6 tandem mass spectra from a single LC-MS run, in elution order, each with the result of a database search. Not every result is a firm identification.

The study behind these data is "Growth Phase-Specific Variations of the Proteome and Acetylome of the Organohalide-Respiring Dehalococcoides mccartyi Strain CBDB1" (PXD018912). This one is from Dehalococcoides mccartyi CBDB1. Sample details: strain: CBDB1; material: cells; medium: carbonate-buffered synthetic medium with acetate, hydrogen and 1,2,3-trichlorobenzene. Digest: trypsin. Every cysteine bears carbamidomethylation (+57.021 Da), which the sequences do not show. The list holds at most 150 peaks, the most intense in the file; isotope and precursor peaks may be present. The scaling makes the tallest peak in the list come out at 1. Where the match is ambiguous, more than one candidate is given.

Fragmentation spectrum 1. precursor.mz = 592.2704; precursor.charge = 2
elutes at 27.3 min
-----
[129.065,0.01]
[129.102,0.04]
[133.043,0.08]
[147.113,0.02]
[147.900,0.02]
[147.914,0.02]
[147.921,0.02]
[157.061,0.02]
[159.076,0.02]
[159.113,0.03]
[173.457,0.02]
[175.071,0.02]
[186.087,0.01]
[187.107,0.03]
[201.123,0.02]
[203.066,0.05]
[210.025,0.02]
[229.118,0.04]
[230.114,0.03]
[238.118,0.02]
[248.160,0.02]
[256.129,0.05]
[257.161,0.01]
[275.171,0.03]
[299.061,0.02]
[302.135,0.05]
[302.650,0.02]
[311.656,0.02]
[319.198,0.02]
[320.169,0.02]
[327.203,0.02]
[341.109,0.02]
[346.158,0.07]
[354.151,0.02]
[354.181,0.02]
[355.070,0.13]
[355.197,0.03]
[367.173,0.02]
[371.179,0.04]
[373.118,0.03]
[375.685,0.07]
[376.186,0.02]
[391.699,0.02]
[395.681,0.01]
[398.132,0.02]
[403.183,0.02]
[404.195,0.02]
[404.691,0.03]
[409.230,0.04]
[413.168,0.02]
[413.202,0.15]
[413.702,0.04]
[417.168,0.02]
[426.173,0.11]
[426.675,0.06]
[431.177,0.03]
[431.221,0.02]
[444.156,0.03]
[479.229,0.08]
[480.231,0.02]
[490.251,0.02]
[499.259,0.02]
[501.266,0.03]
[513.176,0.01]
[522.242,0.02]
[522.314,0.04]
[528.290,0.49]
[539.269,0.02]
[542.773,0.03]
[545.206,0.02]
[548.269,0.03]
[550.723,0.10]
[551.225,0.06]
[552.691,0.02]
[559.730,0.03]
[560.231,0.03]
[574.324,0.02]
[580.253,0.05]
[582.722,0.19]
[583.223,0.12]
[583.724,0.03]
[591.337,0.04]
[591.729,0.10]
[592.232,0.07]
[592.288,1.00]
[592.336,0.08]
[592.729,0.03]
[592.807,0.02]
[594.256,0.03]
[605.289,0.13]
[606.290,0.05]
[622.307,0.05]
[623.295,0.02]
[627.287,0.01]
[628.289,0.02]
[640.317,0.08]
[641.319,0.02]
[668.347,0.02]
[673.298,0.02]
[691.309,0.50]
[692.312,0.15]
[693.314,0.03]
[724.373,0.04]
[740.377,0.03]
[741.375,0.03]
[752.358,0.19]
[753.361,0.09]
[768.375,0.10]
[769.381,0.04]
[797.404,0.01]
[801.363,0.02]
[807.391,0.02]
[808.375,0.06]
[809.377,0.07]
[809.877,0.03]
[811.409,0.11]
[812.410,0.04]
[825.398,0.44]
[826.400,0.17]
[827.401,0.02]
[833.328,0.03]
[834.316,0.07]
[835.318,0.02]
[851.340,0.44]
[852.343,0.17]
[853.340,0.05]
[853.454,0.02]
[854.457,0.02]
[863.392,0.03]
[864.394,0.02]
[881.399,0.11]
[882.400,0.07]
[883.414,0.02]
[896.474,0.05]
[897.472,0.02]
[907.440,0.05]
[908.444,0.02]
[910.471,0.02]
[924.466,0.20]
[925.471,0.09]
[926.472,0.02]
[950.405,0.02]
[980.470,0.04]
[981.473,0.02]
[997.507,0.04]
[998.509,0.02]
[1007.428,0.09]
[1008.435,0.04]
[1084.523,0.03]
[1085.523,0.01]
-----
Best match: SDVEFGGTDQK with an M+1 precursor
Reliability: 0.90
Not ruled out: none in contention
Mods: none
From protein: Tyrosine--tRNA ligase (tyrS, Q3ZX03)
Position in protein: 183-193
Order taken from the database: S1-D2, G7-D9
Peak identities: 129.102 -> y1-H2O+ | 147.113 -> y1+ | 175.071 -> a2+ | 203.066 -> b2+ | 257.161 -> y2-H2O+ | 275.171 -> y2+ | 302.135 -> b3+ | 403.183 -> a4+ | 413.168 -> b4-H2O+ | 431.177 -> b4+ | 548.269 -> y5+ | 560.231 -> b5-H2O+ | 605.289 -> y6+ | 606.290 -> y6+ M+1 | 752.358 -> y7+ | 753.361 -> y7+ M+1 | 863.392 -> y8-H2O+ | 864.394 -> y8-H2O+ M+1 | 881.399 -> y8+ | 882.400 -> y8+ M+1 | 980.470 -> y9+ | 981.473 -> y9+ M+1

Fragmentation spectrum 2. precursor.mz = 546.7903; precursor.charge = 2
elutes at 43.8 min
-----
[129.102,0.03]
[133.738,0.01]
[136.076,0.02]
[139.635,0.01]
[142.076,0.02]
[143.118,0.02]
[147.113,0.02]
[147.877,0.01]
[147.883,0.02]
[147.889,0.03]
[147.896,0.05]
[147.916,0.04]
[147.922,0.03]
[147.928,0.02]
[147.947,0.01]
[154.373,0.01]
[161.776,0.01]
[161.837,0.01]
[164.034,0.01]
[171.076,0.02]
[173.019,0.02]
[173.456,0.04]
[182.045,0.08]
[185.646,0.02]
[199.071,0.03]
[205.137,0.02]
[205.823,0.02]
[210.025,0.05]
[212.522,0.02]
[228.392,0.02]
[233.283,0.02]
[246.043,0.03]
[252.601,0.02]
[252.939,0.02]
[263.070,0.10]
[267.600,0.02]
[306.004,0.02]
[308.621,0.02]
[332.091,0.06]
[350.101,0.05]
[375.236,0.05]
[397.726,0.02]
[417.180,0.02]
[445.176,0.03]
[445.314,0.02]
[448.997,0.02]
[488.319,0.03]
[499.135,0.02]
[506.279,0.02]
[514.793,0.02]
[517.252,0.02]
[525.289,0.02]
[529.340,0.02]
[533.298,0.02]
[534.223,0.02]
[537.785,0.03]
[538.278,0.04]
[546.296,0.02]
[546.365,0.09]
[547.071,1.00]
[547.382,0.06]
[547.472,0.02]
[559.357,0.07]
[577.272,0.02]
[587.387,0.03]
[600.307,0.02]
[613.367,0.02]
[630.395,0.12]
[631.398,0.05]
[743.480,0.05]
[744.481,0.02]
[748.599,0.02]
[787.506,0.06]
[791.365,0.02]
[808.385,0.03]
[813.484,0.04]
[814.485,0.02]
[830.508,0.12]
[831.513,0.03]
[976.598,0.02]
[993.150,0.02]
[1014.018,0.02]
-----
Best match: DM[Oxidation]SLAALGK[Carbamyl]K
Reliability: 0.85
Not ruled out: none in contention
Mods: oxidation on M2 and carbamylation on K9
From protein: Adenosylhomocysteinase (ahcY, A0A916NUJ9)
Position in protein: 8-17
Order taken from the database: D1-M2, G8-K9
Peak identities: 129.102 -> y1-H2O+ | 147.113 -> y1+ | 199.071 -> b2-CH4SO+ | 263.070 -> b2+ | 332.091 -> b3-H2O+ | 350.101 -> b3+ | 375.236 -> y3+ | 445.176 -> b4-H2O+ | 488.319 -> y4+ | 514.793 -> precursor-CH4SO++ | 534.223 -> b5+ | 537.785 -> precursor-H2O++ | 538.278 -> precursor-NH3++ | 559.357 -> y5+ | 613.367 -> y6-NH3+ | 630.395 -> y6+ | 631.398 -> y6+ M+1 | 743.480 -> y7+ | 744.481 -> y7+ M+1 | 813.484 -> y8-NH3+ | 814.485 -> y8-NH3+ M+1 | 830.508 -> y8+ | 831.513 -> y8+ M+1

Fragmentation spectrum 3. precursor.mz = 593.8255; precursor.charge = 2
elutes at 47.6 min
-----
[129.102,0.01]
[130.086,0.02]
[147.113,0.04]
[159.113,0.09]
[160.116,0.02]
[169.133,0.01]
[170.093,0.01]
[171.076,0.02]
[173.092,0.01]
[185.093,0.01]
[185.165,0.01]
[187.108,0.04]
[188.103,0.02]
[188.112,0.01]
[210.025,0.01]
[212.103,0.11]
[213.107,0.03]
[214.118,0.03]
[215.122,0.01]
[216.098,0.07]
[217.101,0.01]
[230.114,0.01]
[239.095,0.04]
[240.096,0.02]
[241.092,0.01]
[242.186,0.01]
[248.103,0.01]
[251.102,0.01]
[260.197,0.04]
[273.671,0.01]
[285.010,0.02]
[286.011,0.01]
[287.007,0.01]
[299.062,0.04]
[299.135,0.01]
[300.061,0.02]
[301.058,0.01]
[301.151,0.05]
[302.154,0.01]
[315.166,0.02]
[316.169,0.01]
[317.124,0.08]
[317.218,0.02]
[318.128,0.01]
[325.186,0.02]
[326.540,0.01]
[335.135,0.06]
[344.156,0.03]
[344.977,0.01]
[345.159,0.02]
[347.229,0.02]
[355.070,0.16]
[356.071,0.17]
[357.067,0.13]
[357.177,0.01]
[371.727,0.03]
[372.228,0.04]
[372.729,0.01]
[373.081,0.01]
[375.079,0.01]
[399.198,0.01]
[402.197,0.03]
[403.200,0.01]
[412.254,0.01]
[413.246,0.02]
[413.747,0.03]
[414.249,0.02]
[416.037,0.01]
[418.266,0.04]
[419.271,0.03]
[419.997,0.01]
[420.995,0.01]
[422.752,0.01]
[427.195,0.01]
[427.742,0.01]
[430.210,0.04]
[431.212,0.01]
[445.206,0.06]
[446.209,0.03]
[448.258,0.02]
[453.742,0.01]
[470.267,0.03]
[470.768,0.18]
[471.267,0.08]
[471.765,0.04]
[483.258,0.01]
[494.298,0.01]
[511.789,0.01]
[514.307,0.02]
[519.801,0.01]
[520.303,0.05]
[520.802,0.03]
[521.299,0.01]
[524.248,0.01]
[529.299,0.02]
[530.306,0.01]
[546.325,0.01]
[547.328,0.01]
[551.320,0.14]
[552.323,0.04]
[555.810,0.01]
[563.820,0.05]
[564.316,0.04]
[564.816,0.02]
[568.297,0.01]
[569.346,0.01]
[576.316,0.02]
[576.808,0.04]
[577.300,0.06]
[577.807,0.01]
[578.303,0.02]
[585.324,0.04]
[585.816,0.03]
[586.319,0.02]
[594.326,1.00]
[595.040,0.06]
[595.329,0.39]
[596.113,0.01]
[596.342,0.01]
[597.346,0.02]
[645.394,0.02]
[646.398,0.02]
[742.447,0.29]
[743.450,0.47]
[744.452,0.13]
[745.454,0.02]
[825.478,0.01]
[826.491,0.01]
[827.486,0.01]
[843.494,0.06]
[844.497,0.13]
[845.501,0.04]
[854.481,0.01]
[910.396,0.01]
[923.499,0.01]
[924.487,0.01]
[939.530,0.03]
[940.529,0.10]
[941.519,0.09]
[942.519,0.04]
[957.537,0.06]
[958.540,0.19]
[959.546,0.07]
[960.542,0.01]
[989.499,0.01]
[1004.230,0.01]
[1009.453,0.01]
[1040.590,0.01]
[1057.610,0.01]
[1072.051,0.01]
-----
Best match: [Carbamyl]-SVNTPVQTGIK
Reliability: 0.90
Not ruled out: none in contention
Mods: carbamylation on the N-terminus
From protein: ATP synthase subunit alpha (atpA, Q3ZZT9)
Position in protein: 141-151
Order taken from the database: S1-V2
Peak identities: 129.102 -> y1-H2O+ | 130.086 -> y1-NH3+ | 147.113 -> y1+ | 212.103 -> b2-H2O+ | 213.107 -> b2-H2O+ M+1 | 230.114 -> b2+ | 242.186 -> y2-H2O+ | 260.197 -> y2+ | 315.166 -> internal-VNT | 316.169 -> internal-VNT M+1 | 317.218 -> y3+ | 325.186 -> internal-PVQ | 344.156 -> b3+ | 371.727 -> y7++ | 413.246 -> y8-H2O++ | 418.266 -> y4+ | 427.195 -> b4-H2O+ | 445.206 -> b4+ | 446.209 -> b4+ M+1 | 470.267 -> y9-H2O++ | 483.258 -> internal-PVQTG | 519.801 -> y10-H2O++ | 524.248 -> b5-H2O+ | 529.299 -> y5-NH3+ | 530.306 -> y5-NH3+ M+1 | 546.325 -> y5+ | 596.342 -> internal-PVQTGI | 645.394 -> y6+ | 646.398 -> y6+ M+1 | 742.447 -> y7+ | 825.478 -> y8-H2O+ | 843.494 -> y8+ | 939.530 -> y9-H2O+ | 957.537 -> y9+

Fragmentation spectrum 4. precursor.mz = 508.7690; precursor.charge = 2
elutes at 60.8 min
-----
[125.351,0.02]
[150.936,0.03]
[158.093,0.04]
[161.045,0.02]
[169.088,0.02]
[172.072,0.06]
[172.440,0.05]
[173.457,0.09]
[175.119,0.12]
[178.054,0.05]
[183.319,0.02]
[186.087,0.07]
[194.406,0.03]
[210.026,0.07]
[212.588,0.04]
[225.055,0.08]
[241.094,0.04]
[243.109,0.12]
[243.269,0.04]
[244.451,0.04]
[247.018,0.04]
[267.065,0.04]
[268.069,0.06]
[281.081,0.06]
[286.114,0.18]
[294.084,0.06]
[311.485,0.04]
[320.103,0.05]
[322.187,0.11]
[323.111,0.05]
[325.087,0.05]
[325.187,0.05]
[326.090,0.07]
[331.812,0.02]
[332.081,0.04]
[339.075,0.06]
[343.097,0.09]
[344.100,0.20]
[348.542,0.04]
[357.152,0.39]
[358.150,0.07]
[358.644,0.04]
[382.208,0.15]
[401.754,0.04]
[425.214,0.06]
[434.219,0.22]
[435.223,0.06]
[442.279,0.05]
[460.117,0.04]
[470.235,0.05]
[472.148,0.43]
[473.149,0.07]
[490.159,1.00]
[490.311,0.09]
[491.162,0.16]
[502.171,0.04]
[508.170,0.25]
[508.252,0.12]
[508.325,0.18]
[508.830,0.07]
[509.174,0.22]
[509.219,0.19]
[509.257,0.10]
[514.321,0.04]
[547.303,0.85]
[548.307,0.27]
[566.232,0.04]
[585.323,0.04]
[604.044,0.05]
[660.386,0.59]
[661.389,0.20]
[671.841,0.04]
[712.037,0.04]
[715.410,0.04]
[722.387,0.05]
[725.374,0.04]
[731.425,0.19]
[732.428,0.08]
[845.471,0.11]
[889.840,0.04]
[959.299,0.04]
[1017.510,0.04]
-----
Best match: [Carbamyl]-GANAIICVR
Reliability: 0.90
Not ruled out: none in contention
Mods: carbamylation on the N-terminus
From protein: UPF0145 protein cbdbA1711 (cbdbA1711, Q3ZW73)
Position in protein: 73-81
Order taken from the database: G1-A2, C7-V8
Peak identities: 158.093 -> y1-NH3+ | 172.072 -> b2+ | 175.119 -> y1+ | 186.087 -> internal-AN | 286.114 -> b3+ | 322.187 -> y5-NH3++ | 357.152 -> b4+ | 434.219 -> y3+ | 435.223 -> y3+ M+1 | 470.235 -> b5+ | 547.303 -> y4+ | 548.307 -> y4+ M+1 | 660.386 -> y5+ | 661.389 -> y5+ M+1 | 731.425 -> y6+ | 732.428 -> y6+ M+1 | 845.471 -> y7+

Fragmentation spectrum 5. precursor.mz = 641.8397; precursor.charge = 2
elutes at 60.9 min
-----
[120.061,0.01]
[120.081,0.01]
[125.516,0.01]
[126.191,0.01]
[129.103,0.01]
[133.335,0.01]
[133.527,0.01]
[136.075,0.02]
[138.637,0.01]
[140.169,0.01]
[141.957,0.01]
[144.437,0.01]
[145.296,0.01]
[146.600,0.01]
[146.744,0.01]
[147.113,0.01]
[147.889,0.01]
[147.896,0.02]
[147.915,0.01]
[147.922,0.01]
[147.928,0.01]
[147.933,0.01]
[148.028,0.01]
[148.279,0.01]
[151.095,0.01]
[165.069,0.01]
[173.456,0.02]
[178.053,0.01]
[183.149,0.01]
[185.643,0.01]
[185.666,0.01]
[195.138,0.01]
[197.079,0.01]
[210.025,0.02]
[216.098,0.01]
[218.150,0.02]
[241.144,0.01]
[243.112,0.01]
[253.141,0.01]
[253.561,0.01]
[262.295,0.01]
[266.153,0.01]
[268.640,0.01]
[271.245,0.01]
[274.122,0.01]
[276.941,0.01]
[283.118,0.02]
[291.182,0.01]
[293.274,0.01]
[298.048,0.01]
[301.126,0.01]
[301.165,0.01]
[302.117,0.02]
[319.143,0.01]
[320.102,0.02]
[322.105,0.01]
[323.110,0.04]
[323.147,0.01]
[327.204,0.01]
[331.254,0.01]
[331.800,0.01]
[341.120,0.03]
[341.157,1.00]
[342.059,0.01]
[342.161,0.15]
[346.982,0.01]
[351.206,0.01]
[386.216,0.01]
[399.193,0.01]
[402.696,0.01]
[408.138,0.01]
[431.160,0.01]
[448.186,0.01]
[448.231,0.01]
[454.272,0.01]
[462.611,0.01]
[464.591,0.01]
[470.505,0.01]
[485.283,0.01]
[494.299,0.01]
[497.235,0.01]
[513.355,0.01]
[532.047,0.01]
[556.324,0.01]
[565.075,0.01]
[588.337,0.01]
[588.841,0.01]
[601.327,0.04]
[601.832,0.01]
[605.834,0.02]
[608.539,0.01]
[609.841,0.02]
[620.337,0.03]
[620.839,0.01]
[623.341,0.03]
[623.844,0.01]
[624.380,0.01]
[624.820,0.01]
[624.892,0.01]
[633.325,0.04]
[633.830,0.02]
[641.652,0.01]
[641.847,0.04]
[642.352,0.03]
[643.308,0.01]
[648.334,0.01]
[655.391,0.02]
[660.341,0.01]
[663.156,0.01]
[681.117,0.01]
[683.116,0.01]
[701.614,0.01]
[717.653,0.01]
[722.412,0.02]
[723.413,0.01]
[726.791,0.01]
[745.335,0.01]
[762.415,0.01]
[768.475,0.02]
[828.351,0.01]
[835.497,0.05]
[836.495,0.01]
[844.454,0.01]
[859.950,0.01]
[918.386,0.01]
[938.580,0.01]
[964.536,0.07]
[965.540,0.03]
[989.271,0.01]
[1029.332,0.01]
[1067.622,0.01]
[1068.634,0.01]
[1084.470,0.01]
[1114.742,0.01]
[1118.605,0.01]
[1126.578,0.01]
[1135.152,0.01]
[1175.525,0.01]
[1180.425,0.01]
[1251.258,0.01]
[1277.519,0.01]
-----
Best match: [Carbamyl]-M[Oxidation]KELVEYIAK
Reliability: 0.70
Not ruled out: M[Oxidation]K[Carbamyl]ELVEYIAK (0.20)
These differ only in where the modification sits.
From protein: RNA-binding protein KhpA (khpA, A0A916KLZ8)
Position in protein: 1-10
Peak identities, taking the likeliest candidate: 129.103 -> y1-H2O+ | 136.075 -> imm Y | 147.113 -> y1+ | 218.150 -> y2+ | 302.117 -> b2-NH3+ | 319.143 -> b2+ | 431.160 -> b3-NH3+ | 448.186 -> b3+ | 494.299 -> y4+ | 609.841 -> precursor-CH4SO++ | 623.341 -> y5+ | 633.325 -> precursor-NH3++ | 633.830 -> precursor-NH3++ M+1 | 660.341 -> b5+ | 722.412 -> y6+ | 723.413 -> y6+ M+1 | 835.497 -> y7+ | 836.495 -> y7+ M+1 | 964.536 -> y8+ | 965.540 -> y8+ M+1

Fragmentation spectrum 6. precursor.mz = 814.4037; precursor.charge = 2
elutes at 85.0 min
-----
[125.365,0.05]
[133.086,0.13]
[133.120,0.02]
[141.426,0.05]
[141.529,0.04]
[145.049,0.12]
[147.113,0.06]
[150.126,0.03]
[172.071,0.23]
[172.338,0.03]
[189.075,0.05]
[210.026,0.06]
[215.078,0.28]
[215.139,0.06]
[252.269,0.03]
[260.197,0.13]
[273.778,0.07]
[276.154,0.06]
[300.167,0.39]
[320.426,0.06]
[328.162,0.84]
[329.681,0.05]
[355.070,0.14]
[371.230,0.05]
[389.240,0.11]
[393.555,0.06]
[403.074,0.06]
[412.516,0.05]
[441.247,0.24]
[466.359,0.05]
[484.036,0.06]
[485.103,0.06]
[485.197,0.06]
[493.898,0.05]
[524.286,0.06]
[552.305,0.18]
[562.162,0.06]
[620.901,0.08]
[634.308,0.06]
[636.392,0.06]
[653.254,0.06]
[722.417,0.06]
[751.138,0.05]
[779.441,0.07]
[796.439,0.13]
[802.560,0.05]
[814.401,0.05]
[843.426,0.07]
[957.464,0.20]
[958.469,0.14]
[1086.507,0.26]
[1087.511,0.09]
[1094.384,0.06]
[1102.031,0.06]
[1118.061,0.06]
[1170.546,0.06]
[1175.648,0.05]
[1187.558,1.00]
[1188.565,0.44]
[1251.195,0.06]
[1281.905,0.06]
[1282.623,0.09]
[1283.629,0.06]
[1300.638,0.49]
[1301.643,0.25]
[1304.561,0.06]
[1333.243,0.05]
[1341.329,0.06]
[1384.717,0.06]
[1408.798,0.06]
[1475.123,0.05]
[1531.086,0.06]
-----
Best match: [Carbamyl]-GNLLTENQYYELK
Reliability: 0.90
Not ruled out: none in contention
Mods: carbamylation on the N-terminus
From protein: DNA-directed RNA polymerase subunit beta' (rpoC, Q3ZX00)
Position in protein: 214-226
Order taken from the database: G1-N2, Q8-Y9
Peak identities: 147.113 -> y1+ | 215.078 -> b2+ | 215.139 -> internal-LT | 260.197 -> y2+ | 300.167 -> a3+ | 328.162 -> b3+ | 371.230 -> y3-H2O+ | 389.240 -> y3+ | 441.247 -> b4+ | 524.286 -> b5-H2O+ | 552.305 -> y4+ | 814.401 -> precursor++ | 843.426 -> y6+ | 957.464 -> y7+ | 958.469 -> y7+ M+1 | 1086.507 -> y8+ | 1087.511 -> y8+ M+1 | 1170.546 -> y9-NH3+ | 1187.558 -> y9+ | 1188.565 -> y9+ M+1 | 1282.623 -> y10-H2O+ | 1283.629 -> y10-H2O+ M+1 | 1300.638 -> y10+ | 1301.643 -> y10+ M+1